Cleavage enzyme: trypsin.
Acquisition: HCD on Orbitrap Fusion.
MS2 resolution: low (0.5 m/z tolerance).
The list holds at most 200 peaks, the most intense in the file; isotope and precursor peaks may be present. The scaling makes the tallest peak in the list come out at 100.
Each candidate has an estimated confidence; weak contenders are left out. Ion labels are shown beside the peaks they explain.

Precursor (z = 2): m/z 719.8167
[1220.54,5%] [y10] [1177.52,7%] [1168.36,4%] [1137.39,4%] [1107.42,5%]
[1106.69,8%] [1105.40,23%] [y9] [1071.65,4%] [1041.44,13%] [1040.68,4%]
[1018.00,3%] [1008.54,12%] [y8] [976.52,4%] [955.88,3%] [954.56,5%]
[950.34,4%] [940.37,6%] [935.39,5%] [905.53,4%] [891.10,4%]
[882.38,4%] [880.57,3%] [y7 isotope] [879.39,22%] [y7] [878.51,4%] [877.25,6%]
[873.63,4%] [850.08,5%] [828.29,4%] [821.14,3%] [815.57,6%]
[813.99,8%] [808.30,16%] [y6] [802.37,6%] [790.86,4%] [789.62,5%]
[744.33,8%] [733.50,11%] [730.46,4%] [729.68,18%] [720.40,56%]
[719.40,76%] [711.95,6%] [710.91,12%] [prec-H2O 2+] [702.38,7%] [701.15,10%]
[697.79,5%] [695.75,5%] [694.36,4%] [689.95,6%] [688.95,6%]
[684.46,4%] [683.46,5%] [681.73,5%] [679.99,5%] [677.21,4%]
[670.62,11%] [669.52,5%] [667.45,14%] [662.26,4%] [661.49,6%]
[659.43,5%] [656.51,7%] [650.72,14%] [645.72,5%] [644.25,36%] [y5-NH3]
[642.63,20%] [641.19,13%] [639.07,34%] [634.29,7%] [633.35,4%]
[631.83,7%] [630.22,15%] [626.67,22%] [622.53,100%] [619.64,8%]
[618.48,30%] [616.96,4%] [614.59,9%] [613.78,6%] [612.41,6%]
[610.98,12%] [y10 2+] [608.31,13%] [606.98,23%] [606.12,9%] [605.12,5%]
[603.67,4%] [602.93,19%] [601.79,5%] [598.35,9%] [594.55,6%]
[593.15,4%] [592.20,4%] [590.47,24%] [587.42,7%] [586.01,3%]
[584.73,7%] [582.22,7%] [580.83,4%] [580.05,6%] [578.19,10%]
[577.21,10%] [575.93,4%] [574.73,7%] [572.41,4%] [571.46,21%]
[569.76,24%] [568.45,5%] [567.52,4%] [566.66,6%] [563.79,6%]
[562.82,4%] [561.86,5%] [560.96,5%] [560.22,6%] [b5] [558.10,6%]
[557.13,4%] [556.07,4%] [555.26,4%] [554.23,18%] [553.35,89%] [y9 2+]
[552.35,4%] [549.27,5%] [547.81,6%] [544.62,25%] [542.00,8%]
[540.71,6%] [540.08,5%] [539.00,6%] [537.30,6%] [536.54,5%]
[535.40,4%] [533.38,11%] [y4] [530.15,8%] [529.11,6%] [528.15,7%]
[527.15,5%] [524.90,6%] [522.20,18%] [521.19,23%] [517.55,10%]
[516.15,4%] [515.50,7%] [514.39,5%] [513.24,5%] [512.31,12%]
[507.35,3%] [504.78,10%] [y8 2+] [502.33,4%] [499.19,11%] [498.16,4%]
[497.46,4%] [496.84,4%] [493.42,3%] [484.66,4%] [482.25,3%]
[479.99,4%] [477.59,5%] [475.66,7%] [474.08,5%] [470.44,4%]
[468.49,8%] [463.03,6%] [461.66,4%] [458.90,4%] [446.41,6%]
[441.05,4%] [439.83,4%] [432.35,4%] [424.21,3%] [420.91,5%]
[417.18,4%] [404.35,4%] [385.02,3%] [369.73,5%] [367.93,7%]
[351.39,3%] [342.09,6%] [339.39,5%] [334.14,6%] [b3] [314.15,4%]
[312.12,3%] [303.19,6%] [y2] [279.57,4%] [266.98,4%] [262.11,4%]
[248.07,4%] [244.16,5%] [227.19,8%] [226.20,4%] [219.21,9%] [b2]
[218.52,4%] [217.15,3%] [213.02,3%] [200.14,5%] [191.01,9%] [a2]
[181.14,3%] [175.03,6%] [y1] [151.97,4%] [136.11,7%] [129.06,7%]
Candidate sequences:
* AFDPEAM(ox)QETQR, 99%
Explained intensity: 16% | Bonds covered: 8 of 11 | Neutral mass: 1437.619 Da | Stretches of unproven order: A1-F2, M7-Q8, E9-T10